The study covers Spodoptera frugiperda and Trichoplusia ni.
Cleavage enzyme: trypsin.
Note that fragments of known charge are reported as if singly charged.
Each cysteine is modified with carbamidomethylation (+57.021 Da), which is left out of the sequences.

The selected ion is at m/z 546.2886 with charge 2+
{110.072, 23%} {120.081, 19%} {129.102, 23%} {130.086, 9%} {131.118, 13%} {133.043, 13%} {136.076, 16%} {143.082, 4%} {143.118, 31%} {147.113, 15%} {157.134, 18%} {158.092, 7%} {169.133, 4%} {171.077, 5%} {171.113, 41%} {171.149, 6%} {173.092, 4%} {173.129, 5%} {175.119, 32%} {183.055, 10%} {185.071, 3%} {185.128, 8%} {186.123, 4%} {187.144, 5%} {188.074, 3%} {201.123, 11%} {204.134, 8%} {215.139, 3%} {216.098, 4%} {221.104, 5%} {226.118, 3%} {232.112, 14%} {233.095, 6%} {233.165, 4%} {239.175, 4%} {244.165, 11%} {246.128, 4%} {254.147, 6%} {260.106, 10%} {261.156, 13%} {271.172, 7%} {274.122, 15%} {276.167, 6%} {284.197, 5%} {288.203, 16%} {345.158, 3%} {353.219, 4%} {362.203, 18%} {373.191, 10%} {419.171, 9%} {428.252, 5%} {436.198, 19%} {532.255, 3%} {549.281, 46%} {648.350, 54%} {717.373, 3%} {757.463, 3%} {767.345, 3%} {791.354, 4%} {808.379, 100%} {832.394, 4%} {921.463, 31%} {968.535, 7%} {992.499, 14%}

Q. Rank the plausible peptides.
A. VAICVLCTR (99%)

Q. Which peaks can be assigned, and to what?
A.
133.043 → imm C(cam)
143.118 → a(2)
157.134 → internal AI-CO
158.092 → y(1)-NH3
171.113 → b(2)
175.119 → y(1)
185.128 → internal AI
232.112 → internal CV-CO
246.128 → internal IC-CO
260.106 → internal CV
274.122 → internal IC
276.167 → y(2)
284.197 → b(3)
345.158 → internal AIC
373.191 → internal ICV
419.171 → y(3)-NH3
436.198 → y(3)
532.255 → y(4)-NH3
549.281 → y(4)
648.350 → y(5)
791.354 → y(6)-NH3
808.379 → y(6)
921.463 → y(7)
992.499 → y(8)

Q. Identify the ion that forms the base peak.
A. Assignment for m/z 808.379: y(6), i.e. the last 6 residues (CVLCTR), charge 1+.

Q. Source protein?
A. SFRICE_035941 (SFRICE_035941, A0A2H1X3H1, Spodoptera frugiperda), residues 381 to 389; it is shared, with other genes numbering 2.